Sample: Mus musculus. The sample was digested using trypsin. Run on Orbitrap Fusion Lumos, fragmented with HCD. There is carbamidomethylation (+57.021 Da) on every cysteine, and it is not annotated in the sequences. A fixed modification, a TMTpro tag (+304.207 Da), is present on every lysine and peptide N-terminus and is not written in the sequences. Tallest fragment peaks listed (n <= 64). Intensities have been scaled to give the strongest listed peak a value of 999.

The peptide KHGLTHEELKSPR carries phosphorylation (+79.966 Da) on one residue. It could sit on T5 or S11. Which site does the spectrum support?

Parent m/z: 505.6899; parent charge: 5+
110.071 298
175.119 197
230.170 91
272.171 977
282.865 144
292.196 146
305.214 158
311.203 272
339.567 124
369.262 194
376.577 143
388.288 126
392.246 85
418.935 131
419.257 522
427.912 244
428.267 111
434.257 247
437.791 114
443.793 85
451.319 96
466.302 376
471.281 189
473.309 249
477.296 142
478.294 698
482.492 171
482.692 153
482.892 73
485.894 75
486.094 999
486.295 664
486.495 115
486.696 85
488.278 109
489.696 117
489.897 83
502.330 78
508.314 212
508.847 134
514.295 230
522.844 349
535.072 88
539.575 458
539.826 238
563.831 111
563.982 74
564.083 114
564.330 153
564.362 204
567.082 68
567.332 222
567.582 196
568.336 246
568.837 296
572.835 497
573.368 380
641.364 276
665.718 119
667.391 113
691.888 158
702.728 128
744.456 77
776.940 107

The modification must be on S11, not on T5, to fit b7 3+ at 471.281, b8 3+ at 514.295 and b5 2+ at 573.368. Site assignment: S11 (KHGLTHEELKS[+79.9663]PR).

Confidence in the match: almost certain, 99%
Fragment annotation:
- parent-H3PO4 5+, 486.094
- y2, 272.171
- parent-H3PO4 5+ isotope, 486.295
- y7-H3PO4 2+, 572.835
- b5 2+, 573.368
- b3 2+, 466.302
- b4 2+, 522.844
- immonium H, 110.071
- y8-H3PO4 2+, 641.364
- b3 3+, 311.203
- b8 3+, 514.295
- y6-H3PO4 2+, 508.314
- b5-H2O 2+, 564.362
- y1, 175.119
- b1 2+, 369.262
- b7 3+, 471.281
- y9-H3PO4 2+, 691.888
- cleaved tag, 305.214
- b2 3+, 292.196
- parent-H3PO4 5+ 2nd isotope, 486.495
- b2 2+, 437.791
- b6 3+, 428.267
- y11-H3PO4 2+, 776.940
- parent-H3PO4 5+ 3rd isotope, 486.696
- y5-H3PO4 2+, 443.793